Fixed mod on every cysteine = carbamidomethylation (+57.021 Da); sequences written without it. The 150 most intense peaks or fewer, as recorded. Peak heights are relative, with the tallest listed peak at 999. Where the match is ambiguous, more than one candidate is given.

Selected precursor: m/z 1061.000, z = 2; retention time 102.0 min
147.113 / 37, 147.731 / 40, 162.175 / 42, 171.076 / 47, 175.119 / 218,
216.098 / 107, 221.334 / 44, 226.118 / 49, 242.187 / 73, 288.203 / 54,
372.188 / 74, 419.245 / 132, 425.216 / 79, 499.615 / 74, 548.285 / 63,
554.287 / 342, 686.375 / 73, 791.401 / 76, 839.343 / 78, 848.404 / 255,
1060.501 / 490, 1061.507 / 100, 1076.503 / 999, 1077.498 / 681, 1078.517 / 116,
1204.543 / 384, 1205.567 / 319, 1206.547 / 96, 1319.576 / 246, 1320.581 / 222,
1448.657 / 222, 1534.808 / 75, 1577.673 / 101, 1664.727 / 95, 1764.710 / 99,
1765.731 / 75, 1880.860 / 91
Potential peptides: {"LKNTSEQDQPMGGWEMIR as its M+1 isotope": 0.85}
Elemental formula: C89H142N26O30S2
Matched intensity: 64%
From protein: Lamin-B1 (LMNB1, P20700)
Annotation:
| m/z | ion |
|---|---|
| 175.119 | y1 |
| 216.098 | internal NT |
| 226.118 | internal QP |
| 242.187 | b2 |
| 288.203 | y2 |
| 419.245 | y3 |
| 548.285 | y4 |
| 791.401 | y6 |
| 848.404 | y7 |
| 1060.501 | p²⁺ |
| 1076.503 | y9 |
| 1077.498 | y9 isotope |
| 1204.543 | y10 |
| 1319.576 | y11 |
| 1320.581 | y11 isotope |

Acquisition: Derived from Homo sapiens. Experimental condition: material: colon mucosa biopsy; clinical group: rheumatoid arthritis, gastrointestinal healthy; method: label-free LC-MS/MS, Q Exactive Plus, positive DDA. Digestion of the proteins employed trypsin. The fragments were produced by HCD.